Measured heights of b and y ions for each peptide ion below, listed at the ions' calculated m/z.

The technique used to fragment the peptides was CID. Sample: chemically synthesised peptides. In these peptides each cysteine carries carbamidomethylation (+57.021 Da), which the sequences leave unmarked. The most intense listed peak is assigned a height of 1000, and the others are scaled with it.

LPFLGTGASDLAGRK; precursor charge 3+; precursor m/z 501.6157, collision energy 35
BEGIN PEAKS
m/z:147.113 | RelativeIntensity:4 | ion:y1
m/z:211.144 | RelativeIntensity:61 | ion:b2
m/z:216.140 | RelativeIntensity:9 | ion:y4^2
m/z:272.682 | RelativeIntensity:50 | ion:y5^2
m/z:303.214 | RelativeIntensity:7 | ion:y2
m/z:330.195 | RelativeIntensity:18 | ion:y6^2
m/z:358.213 | RelativeIntensity:80 | ion:b3
m/z:360.235 | RelativeIntensity:48 | ion:y3
m/z:373.711 | RelativeIntensity:23 | ion:y7^2
m/z:409.230 | RelativeIntensity:9 | ion:y8^2
m/z:431.272 | RelativeIntensity:113 | ion:y4
m/z:437.741 | RelativeIntensity:44 | ion:y9^2
m/z:471.297 | RelativeIntensity:65 | ion:b4
m/z:488.265 | RelativeIntensity:56 | ion:y10^2
m/z:516.775 | RelativeIntensity:406 | ion:y11^2
m/z:528.318 | RelativeIntensity:6 | ion:b5
m/z:544.357 | RelativeIntensity:46 | ion:y5
m/z:573.317 | RelativeIntensity:429 | ion:y12^2
m/z:629.366 | RelativeIntensity:23 | ion:b6
m/z:646.852 | RelativeIntensity:1000 | ion:y13^2
m/z:678.867 | RelativeIntensity:23 | ion:b14^2
m/z:686.387 | RelativeIntensity:33 | ion:b7
m/z:695.378 | RelativeIntensity:353 | ion:y14^2
m/z:746.416 | RelativeIntensity:13 | ion:y7
m/z:757.424 | RelativeIntensity:11 | ion:b8
m/z:817.453 | RelativeIntensity:7 | ion:y8
m/z:844.456 | RelativeIntensity:4 | ion:b9
m/z:874.474 | RelativeIntensity:5 | ion:y9
m/z:959.483 | RelativeIntensity:47 | ion:b10
m/z:975.522 | RelativeIntensity:1 | ion:y10
m/z:1032.543 | RelativeIntensity:3 | ion:y11
m/z:1072.567 | RelativeIntensity:4 | ion:b11
m/z:1145.627 | RelativeIntensity:1 | ion:y12
END PEAKS

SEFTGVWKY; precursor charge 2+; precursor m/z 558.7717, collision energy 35
BEGIN PEAKS
m/z:182.081 | RelativeIntensity:326 | ion:y1
m/z:217.082 | RelativeIntensity:438 | ion:b2
m/z:298.166 | RelativeIntensity:83 | ion:y4^2
m/z:310.176 | RelativeIntensity:325 | ion:y2
m/z:364.150 | RelativeIntensity:169 | ion:b3
m/z:377.200 | RelativeIntensity:42 | ion:y6^2
m/z:450.734 | RelativeIntensity:142 | ion:y7^2
m/z:465.198 | RelativeIntensity:204 | ion:b4
m/z:468.235 | RelativeIntensity:341 | ion:b8^2
m/z:496.255 | RelativeIntensity:777 | ion:y3
m/z:515.256 | RelativeIntensity:16 | ion:y8^2
m/z:522.219 | RelativeIntensity:53 | ion:b5
m/z:595.324 | RelativeIntensity:99 | ion:y4
m/z:621.288 | RelativeIntensity:599 | ion:b6
m/z:652.345 | RelativeIntensity:454 | ion:y5
m/z:753.393 | RelativeIntensity:448 | ion:y6
m/z:807.367 | RelativeIntensity:571 | ion:b7
m/z:900.461 | RelativeIntensity:1000 | ion:y7
m/z:935.462 | RelativeIntensity:708 | ion:b8
m/z:1029.504 | RelativeIntensity:3 | ion:y8
END PEAKS

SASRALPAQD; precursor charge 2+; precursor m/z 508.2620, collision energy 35
BEGIN PEAKS
m/z:159.076 | RelativeIntensity:2 | ion:b2
m/z:246.108 | RelativeIntensity:4 | ion:b3
m/z:262.103 | RelativeIntensity:46 | ion:y2
m/z:333.140 | RelativeIntensity:11 | ion:y3
m/z:342.195 | RelativeIntensity:5 | ion:b7^2
m/z:377.714 | RelativeIntensity:19 | ion:b8^2
m/z:402.210 | RelativeIntensity:10 | ion:b4
m/z:429.227 | RelativeIntensity:33 | ion:y8^2
m/z:430.193 | RelativeIntensity:918 | ion:y4
m/z:441.743 | RelativeIntensity:583 | ion:b9^2
m/z:464.746 | RelativeIntensity:1 | ion:y9^2
m/z:473.247 | RelativeIntensity:47 | ion:b5
m/z:543.277 | RelativeIntensity:19 | ion:y5
m/z:586.331 | RelativeIntensity:1000 | ion:b6
m/z:614.314 | RelativeIntensity:6 | ion:y6
m/z:683.383 | RelativeIntensity:20 | ion:b7
m/z:754.421 | RelativeIntensity:78 | ion:b8
m/z:770.416 | RelativeIntensity:9 | ion:y7
m/z:857.448 | RelativeIntensity:12 | ion:y8
m/z:882.479 | RelativeIntensity:5 | ion:b9
m/z:928.485 | RelativeIntensity:1 | ion:y9
END PEAKS

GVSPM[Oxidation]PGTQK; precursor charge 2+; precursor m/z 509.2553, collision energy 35
BEGIN PEAKS
m/z:147.113 | RelativeIntensity:6 | ion:y1
m/z:157.097 | RelativeIntensity:21 | ion:b2
m/z:244.129 | RelativeIntensity:78 | ion:b3
m/z:275.171 | RelativeIntensity:29 | ion:y2
m/z:339.168 | RelativeIntensity:13 | ion:y6^2
m/z:341.182 | RelativeIntensity:8 | ion:b4
m/z:376.219 | RelativeIntensity:16 | ion:y3
m/z:387.694 | RelativeIntensity:872 | ion:y7^2
m/z:431.210 | RelativeIntensity:1000 | ion:y8^2
m/z:433.241 | RelativeIntensity:13 | ion:y4
m/z:488.217 | RelativeIntensity:235 | ion:b5
m/z:530.293 | RelativeIntensity:283 | ion:y5
m/z:585.270 | RelativeIntensity:13 | ion:b6
m/z:642.292 | RelativeIntensity:42 | ion:b7
m/z:677.329 | RelativeIntensity:28 | ion:y6
m/z:743.339 | RelativeIntensity:41 | ion:b8
m/z:774.381 | RelativeIntensity:223 | ion:y7
m/z:861.413 | RelativeIntensity:107 | ion:y8
m/z:871.398 | RelativeIntensity:42 | ion:b9
END PEAKS

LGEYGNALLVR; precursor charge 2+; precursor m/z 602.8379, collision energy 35
BEGIN PEAKS
m/z:171.113 | RelativeIntensity:25 | ion:b2
m/z:175.119 | RelativeIntensity:72 | ion:y1
m/z:274.187 | RelativeIntensity:272 | ion:y2
m/z:286.200 | RelativeIntensity:3 | ion:y5^2
m/z:300.155 | RelativeIntensity:248 | ion:b3
m/z:343.221 | RelativeIntensity:2 | ion:y6^2
m/z:371.732 | RelativeIntensity:3 | ion:y7^2
m/z:387.271 | RelativeIntensity:576 | ion:y3
m/z:453.264 | RelativeIntensity:61 | ion:y8^2
m/z:463.219 | RelativeIntensity:223 | ion:b4
m/z:500.355 | RelativeIntensity:559 | ion:y4
m/z:517.785 | RelativeIntensity:155 | ion:y9^2
m/z:520.240 | RelativeIntensity:57 | ion:b5
m/z:546.296 | RelativeIntensity:78 | ion:y10^2
m/z:571.393 | RelativeIntensity:357 | ion:y5
m/z:634.283 | RelativeIntensity:40 | ion:b6
m/z:685.436 | RelativeIntensity:279 | ion:y6
m/z:705.320 | RelativeIntensity:42 | ion:b7
m/z:742.457 | RelativeIntensity:1000 | ion:y7
m/z:818.404 | RelativeIntensity:99 | ion:b8
m/z:905.520 | RelativeIntensity:666 | ion:y8
m/z:931.488 | RelativeIntensity:97 | ion:b9
m/z:1030.557 | RelativeIntensity:119 | ion:b10
m/z:1034.563 | RelativeIntensity:63 | ion:y9
m/z:1091.584 | RelativeIntensity:121 | ion:y10
END PEAKS

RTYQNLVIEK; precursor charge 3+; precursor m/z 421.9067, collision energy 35
BEGIN PEAKS
m/z:129.582 | RelativeIntensity:55 | ion:b2^2
m/z:147.113 | RelativeIntensity:81 | ion:y1
m/z:195.123 | RelativeIntensity:23 | ion:y3^2
m/z:211.113 | RelativeIntensity:9 | ion:b3^2
m/z:258.156 | RelativeIntensity:42 | ion:b2
m/z:275.143 | RelativeIntensity:88 | ion:b4^2
m/z:276.155 | RelativeIntensity:51 | ion:y2
m/z:301.200 | RelativeIntensity:34 | ion:y5^2
m/z:332.164 | RelativeIntensity:99 | ion:b5^2
m/z:358.221 | RelativeIntensity:61 | ion:y6^2
m/z:388.706 | RelativeIntensity:1000 | ion:b6^2
m/z:389.239 | RelativeIntensity:1000 | ion:y3
m/z:421.219 | RelativeIntensity:10 | ion:b3
m/z:422.250 | RelativeIntensity:2 | ion:y7^2
m/z:438.240 | RelativeIntensity:174 | ion:b7^2
m/z:488.308 | RelativeIntensity:500 | ion:y4
m/z:494.782 | RelativeIntensity:42 | ion:b8^2
m/z:549.278 | RelativeIntensity:56 | ion:b4
m/z:554.306 | RelativeIntensity:5 | ion:y9^2
m/z:559.304 | RelativeIntensity:68 | ion:b9^2
m/z:601.392 | RelativeIntensity:64 | ion:y5
m/z:663.321 | RelativeIntensity:169 | ion:b5
m/z:715.435 | RelativeIntensity:75 | ion:y6
m/z:776.405 | RelativeIntensity:68 | ion:b6
m/z:843.493 | RelativeIntensity:1 | ion:y7
m/z:875.473 | RelativeIntensity:7 | ion:b7
m/z:988.557 | RelativeIntensity:1 | ion:b8
END PEAKS

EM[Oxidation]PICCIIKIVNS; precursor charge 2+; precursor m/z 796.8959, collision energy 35
BEGIN PEAKS
m/z:277.085 | RelativeIntensity:79 | ion:b2
m/z:319.161 | RelativeIntensity:60 | ion:y3
m/z:374.138 | RelativeIntensity:32 | ion:b3
m/z:393.758 | RelativeIntensity:10 | ion:y7^2
m/z:432.245 | RelativeIntensity:43 | ion:y4
m/z:487.222 | RelativeIntensity:76 | ion:b4
m/z:560.340 | RelativeIntensity:306 | ion:y5
m/z:581.277 | RelativeIntensity:110 | ion:b9^2
m/z:610.331 | RelativeIntensity:24 | ion:y10^2
m/z:637.819 | RelativeIntensity:1000 | ion:b10^2
m/z:647.253 | RelativeIntensity:93 | ion:b5
m/z:658.857 | RelativeIntensity:476 | ion:y11^2
m/z:673.424 | RelativeIntensity:758 | ion:y6
m/z:687.353 | RelativeIntensity:495 | ion:b11^2
m/z:732.375 | RelativeIntensity:68 | ion:y12^2
m/z:744.375 | RelativeIntensity:698 | ion:b12^2
m/z:786.508 | RelativeIntensity:22 | ion:y7
m/z:807.283 | RelativeIntensity:21 | ion:b6
m/z:920.367 | RelativeIntensity:96 | ion:b7
m/z:946.539 | RelativeIntensity:82 | ion:y8
m/z:1033.452 | RelativeIntensity:385 | ion:b8
m/z:1106.570 | RelativeIntensity:128 | ion:y9
m/z:1161.547 | RelativeIntensity:141 | ion:b9
m/z:1219.654 | RelativeIntensity:11 | ion:y10
m/z:1274.630 | RelativeIntensity:222 | ion:b10
m/z:1316.707 | RelativeIntensity:352 | ion:y11
m/z:1373.699 | RelativeIntensity:380 | ion:b11
END PEAKS

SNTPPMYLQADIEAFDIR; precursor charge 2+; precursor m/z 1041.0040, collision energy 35
BEGIN PEAKS
m/z:303.130 | RelativeIntensity:2 | ion:b3
m/z:400.183 | RelativeIntensity:5 | ion:b4
m/z:403.230 | RelativeIntensity:27 | ion:y3
m/z:497.235 | RelativeIntensity:8 | ion:b5
m/z:525.267 | RelativeIntensity:6 | ion:y9^2
m/z:550.298 | RelativeIntensity:37 | ion:y4
m/z:589.296 | RelativeIntensity:4 | ion:y10^2
m/z:621.336 | RelativeIntensity:52 | ion:y5
m/z:628.276 | RelativeIntensity:13 | ion:b6
m/z:727.370 | RelativeIntensity:18 | ion:y12^2
m/z:750.378 | RelativeIntensity:76 | ion:y6
m/z:791.339 | RelativeIntensity:53 | ion:b7
m/z:841.416 | RelativeIntensity:38 | ion:y14^2
m/z:863.462 | RelativeIntensity:58 | ion:y7
m/z:889.943 | RelativeIntensity:1000 | ion:y15^2
m/z:904.423 | RelativeIntensity:52 | ion:b8
m/z:940.467 | RelativeIntensity:187 | ion:y16^2
m/z:978.489 | RelativeIntensity:106 | ion:y8
m/z:997.488 | RelativeIntensity:154 | ion:y17^2
m/z:1032.482 | RelativeIntensity:193 | ion:b9
m/z:1049.526 | RelativeIntensity:60 | ion:y9
m/z:1103.519 | RelativeIntensity:20 | ion:b10
m/z:1177.585 | RelativeIntensity:97 | ion:y10
m/z:1218.546 | RelativeIntensity:31 | ion:b11
m/z:1290.669 | RelativeIntensity:129 | ion:y11
m/z:1331.630 | RelativeIntensity:19 | ion:b12
m/z:1453.732 | RelativeIntensity:47 | ion:y12
m/z:1460.673 | RelativeIntensity:22 | ion:b13
m/z:1531.710 | RelativeIntensity:12 | ion:b14
m/z:1584.773 | RelativeIntensity:8 | ion:y13
m/z:1678.778 | RelativeIntensity:15 | ion:b15
m/z:1681.825 | RelativeIntensity:22 | ion:y14
m/z:1778.878 | RelativeIntensity:11 | ion:y15
m/z:1793.805 | RelativeIntensity:28 | ion:b16
m/z:1906.889 | RelativeIntensity:21 | ion:b17
END PEAKS

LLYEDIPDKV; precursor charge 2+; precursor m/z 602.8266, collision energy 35
BEGIN PEAKS
m/z:227.175 | RelativeIntensity:181 | ion:b2
m/z:246.181 | RelativeIntensity:44 | ion:y2
m/z:286.176 | RelativeIntensity:40 | ion:y5^2
m/z:361.208 | RelativeIntensity:22 | ion:y3
m/z:390.239 | RelativeIntensity:62 | ion:b3
m/z:408.211 | RelativeIntensity:20 | ion:y7^2
m/z:458.261 | RelativeIntensity:1000 | ion:y4
m/z:489.743 | RelativeIntensity:239 | ion:y8^2
m/z:519.281 | RelativeIntensity:70 | ion:b4
m/z:544.287 | RelativeIntensity:53 | ion:b9^2
m/z:546.285 | RelativeIntensity:34 | ion:y9^2
m/z:571.345 | RelativeIntensity:128 | ion:y5
m/z:634.308 | RelativeIntensity:137 | ion:b5
m/z:686.372 | RelativeIntensity:153 | ion:y6
m/z:747.392 | RelativeIntensity:715 | ion:b6
m/z:815.415 | RelativeIntensity:208 | ion:y7
m/z:844.445 | RelativeIntensity:19 | ion:b7
m/z:959.472 | RelativeIntensity:31 | ion:b8
m/z:978.478 | RelativeIntensity:921 | ion:y8
m/z:1087.567 | RelativeIntensity:66 | ion:b9
m/z:1091.562 | RelativeIntensity:31 | ion:y9
END PEAKS

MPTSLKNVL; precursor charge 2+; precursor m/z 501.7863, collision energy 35
BEGIN PEAKS
m/z:229.101 | RelativeIntensity:64 | ion:b2
m/z:231.170 | RelativeIntensity:23 | ion:y2
m/z:237.158 | RelativeIntensity:1 | ion:y4^2
m/z:293.700 | RelativeIntensity:3 | ion:y5^2
m/z:330.148 | RelativeIntensity:57 | ion:b3
m/z:337.216 | RelativeIntensity:8 | ion:y6^2
m/z:345.213 | RelativeIntensity:14 | ion:y3
m/z:386.705 | RelativeIntensity:11 | ion:b7^2
m/z:387.740 | RelativeIntensity:61 | ion:y7^2
m/z:417.180 | RelativeIntensity:20 | ion:b4
m/z:436.239 | RelativeIntensity:1000 | ion:b8^2
m/z:436.266 | RelativeIntensity:1000 | ion:y8^2
m/z:473.308 | RelativeIntensity:102 | ion:y4
m/z:530.264 | RelativeIntensity:73 | ion:b5
m/z:586.392 | RelativeIntensity:68 | ion:y5
m/z:658.359 | RelativeIntensity:76 | ion:b6
m/z:673.424 | RelativeIntensity:93 | ion:y6
m/z:772.402 | RelativeIntensity:36 | ion:b7
m/z:774.472 | RelativeIntensity:175 | ion:y7
m/z:871.471 | RelativeIntensity:323 | ion:b8
m/z:871.525 | RelativeIntensity:323 | ion:y8
END PEAKS

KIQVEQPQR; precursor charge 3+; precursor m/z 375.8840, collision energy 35
BEGIN PEAKS
m/z:152.092 | RelativeIntensity:1 | ion:y2^2
m/z:175.119 | RelativeIntensity:44 | ion:y1
m/z:200.619 | RelativeIntensity:274 | ion:y3^2
m/z:235.160 | RelativeIntensity:15 | ion:b4^2
m/z:242.186 | RelativeIntensity:49 | ion:b2
m/z:264.648 | RelativeIntensity:69 | ion:y4^2
m/z:299.682 | RelativeIntensity:234 | ion:b5^2
m/z:303.178 | RelativeIntensity:37 | ion:y2
m/z:329.169 | RelativeIntensity:50 | ion:y5^2
m/z:363.711 | RelativeIntensity:614 | ion:b6^2
m/z:370.245 | RelativeIntensity:171 | ion:b3
m/z:378.704 | RelativeIntensity:1 | ion:y6^2
m/z:400.230 | RelativeIntensity:1000 | ion:y3
m/z:412.237 | RelativeIntensity:7 | ion:b7^2
m/z:442.733 | RelativeIntensity:20 | ion:y7^2
m/z:469.313 | RelativeIntensity:175 | ion:b4
m/z:476.267 | RelativeIntensity:34 | ion:b8^2
m/z:499.275 | RelativeIntensity:7 | ion:y8^2
m/z:528.289 | RelativeIntensity:173 | ion:y4
m/z:598.356 | RelativeIntensity:179 | ion:b5
m/z:657.331 | RelativeIntensity:6 | ion:y5
m/z:726.414 | RelativeIntensity:83 | ion:b6
m/z:756.400 | RelativeIntensity:1 | ion:y6
END PEAKS

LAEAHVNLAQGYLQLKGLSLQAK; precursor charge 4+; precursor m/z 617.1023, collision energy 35
BEGIN PEAKS
m/z:185.128 | RelativeIntensity:12 | ion:b2
m/z:218.150 | RelativeIntensity:2 | ion:y2
m/z:230.150 | RelativeIntensity:1 | ion:y4^2
m/z:282.180 | RelativeIntensity:1 | ion:y8^3
m/z:314.171 | RelativeIntensity:5 | ion:b3
m/z:319.875 | RelativeIntensity:1 | ion:y9^3
m/z:330.208 | RelativeIntensity:4 | ion:y6^2
m/z:346.208 | RelativeIntensity:4 | ion:y3
m/z:368.193 | RelativeIntensity:14 | ion:b7^2
m/z:385.208 | RelativeIntensity:1 | ion:b4
m/z:400.255 | RelativeIntensity:2 | ion:y11^3
m/z:422.766 | RelativeIntensity:5 | ion:y8^2
m/z:424.735 | RelativeIntensity:131 | ion:b8^2
m/z:454.610 | RelativeIntensity:4 | ion:y12^3
m/z:459.293 | RelativeIntensity:8 | ion:y4
m/z:460.253 | RelativeIntensity:197 | ion:b9^2
m/z:473.617 | RelativeIntensity:1 | ion:y13^3
m/z:479.308 | RelativeIntensity:10 | ion:y9^2
m/z:516.303 | RelativeIntensity:144 | ion:y14^3
m/z:522.267 | RelativeIntensity:11 | ion:b5
m/z:524.283 | RelativeIntensity:146 | ion:b10^2
m/z:539.982 | RelativeIntensity:46 | ion:y15^3
m/z:543.338 | RelativeIntensity:24 | ion:y10^2
m/z:546.325 | RelativeIntensity:19 | ion:y5
m/z:552.793 | RelativeIntensity:43 | ion:b11^2
m/z:577.677 | RelativeIntensity:26 | ion:y16^3
m/z:599.880 | RelativeIntensity:28 | ion:y11^2
m/z:603.000 | RelativeIntensity:13 | ion:b17^3
m/z:621.336 | RelativeIntensity:2 | ion:b6
m/z:634.325 | RelativeIntensity:10 | ion:b12^2
m/z:640.695 | RelativeIntensity:2 | ion:b18^3
m/z:648.714 | RelativeIntensity:9 | ion:y18^3
m/z:659.409 | RelativeIntensity:2 | ion:y6
m/z:669.706 | RelativeIntensity:2 | ion:b19^3
m/z:681.411 | RelativeIntensity:84 | ion:y12^2
m/z:690.867 | RelativeIntensity:3 | ion:b13^2
m/z:694.400 | RelativeIntensity:25 | ion:y19^3
m/z:709.922 | RelativeIntensity:638 | ion:y13^2
m/z:716.430 | RelativeIntensity:26 | ion:y7
m/z:718.079 | RelativeIntensity:52 | ion:y20^3
m/z:735.378 | RelativeIntensity:62 | ion:b7
m/z:750.086 | RelativeIntensity:19 | ion:b21^3
m/z:761.094 | RelativeIntensity:379 | ion:y21^3
m/z:773.951 | RelativeIntensity:1000 | ion:y14^2
m/z:784.773 | RelativeIntensity:169 | ion:y22^3
m/z:809.470 | RelativeIntensity:113 | ion:y15^2
m/z:811.438 | RelativeIntensity:16 | ion:b15^2
m/z:844.525 | RelativeIntensity:3 | ion:y8
m/z:848.462 | RelativeIntensity:85 | ion:b8
m/z:866.012 | RelativeIntensity:14 | ion:y16^2
m/z:875.486 | RelativeIntensity:4 | ion:b16^2
m/z:903.997 | RelativeIntensity:13 | ion:b17^2
m/z:919.500 | RelativeIntensity:89 | ion:b9
m/z:957.609 | RelativeIntensity:2 | ion:y9
m/z:960.539 | RelativeIntensity:5 | ion:b18^2
m/z:972.568 | RelativeIntensity:5 | ion:y18^2
m/z:1047.558 | RelativeIntensity:2 | ion:b10
m/z:1060.597 | RelativeIntensity:1 | ion:b20^2
m/z:1085.668 | RelativeIntensity:1 | ion:y10
m/z:1104.580 | RelativeIntensity:7 | ion:b11
m/z:1198.752 | RelativeIntensity:1 | ion:y11
m/z:1267.643 | RelativeIntensity:1 | ion:b12
m/z:1361.815 | RelativeIntensity:1 | ion:y12
END PEAKS

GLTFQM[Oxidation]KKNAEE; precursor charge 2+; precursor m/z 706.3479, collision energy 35
BEGIN PEAKS
m/z:272.160 | RelativeIntensity:211 | ion:b3
m/z:277.103 | RelativeIntensity:34 | ion:y2
m/z:419.229 | RelativeIntensity:47 | ion:b4
m/z:462.183 | RelativeIntensity:123 | ion:y4
m/z:475.760 | RelativeIntensity:18 | ion:b8^2
m/z:497.237 | RelativeIntensity:66 | ion:y8^2
m/z:532.781 | RelativeIntensity:225 | ion:b9^2
m/z:547.287 | RelativeIntensity:82 | ion:b5
m/z:568.300 | RelativeIntensity:311 | ion:b10^2
m/z:570.771 | RelativeIntensity:464 | ion:y9^2
m/z:590.278 | RelativeIntensity:448 | ion:y5
m/z:621.295 | RelativeIntensity:587 | ion:y10^2
m/z:632.821 | RelativeIntensity:1000 | ion:b11^2
m/z:694.323 | RelativeIntensity:55 | ion:b6
m/z:718.373 | RelativeIntensity:378 | ion:y6
m/z:822.418 | RelativeIntensity:127 | ion:b7
m/z:865.408 | RelativeIntensity:299 | ion:y7
m/z:950.513 | RelativeIntensity:260 | ion:b8
m/z:993.467 | RelativeIntensity:140 | ion:y8
m/z:1064.556 | RelativeIntensity:36 | ion:b9
m/z:1135.593 | RelativeIntensity:85 | ion:b10
m/z:1140.535 | RelativeIntensity:151 | ion:y9
m/z:1241.583 | RelativeIntensity:9 | ion:y10
m/z:1264.635 | RelativeIntensity:15 | ion:b11
END PEAKS

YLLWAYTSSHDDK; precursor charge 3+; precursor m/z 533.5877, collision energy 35
BEGIN PEAKS
m/z:262.140 | RelativeIntensity:23 | ion:y2
m/z:277.155 | RelativeIntensity:120 | ion:b2
m/z:301.132 | RelativeIntensity:3 | ion:y5^2
m/z:377.167 | RelativeIntensity:4 | ion:y3
m/z:390.239 | RelativeIntensity:30 | ion:b3
m/z:395.172 | RelativeIntensity:5 | ion:y7^2
m/z:476.704 | RelativeIntensity:23 | ion:y8^2
m/z:512.223 | RelativeIntensity:49 | ion:y9^2
m/z:514.226 | RelativeIntensity:15 | ion:y4
m/z:576.318 | RelativeIntensity:13 | ion:b4
m/z:601.258 | RelativeIntensity:8 | ion:y5
m/z:605.262 | RelativeIntensity:242 | ion:y10^2
m/z:647.355 | RelativeIntensity:9 | ion:b5
m/z:661.804 | RelativeIntensity:1000 | ion:y11^2
m/z:669.312 | RelativeIntensity:33 | ion:b11^2
m/z:688.290 | RelativeIntensity:8 | ion:y6
m/z:718.346 | RelativeIntensity:70 | ion:y12^2
m/z:726.825 | RelativeIntensity:2 | ion:b12^2
m/z:789.337 | RelativeIntensity:12 | ion:y7
m/z:810.419 | RelativeIntensity:4 | ion:b6
m/z:911.466 | RelativeIntensity:2 | ion:b7
m/z:952.401 | RelativeIntensity:7 | ion:y8
m/z:998.498 | RelativeIntensity:1 | ion:b8
m/z:1023.438 | RelativeIntensity:8 | ion:y9
END PEAKS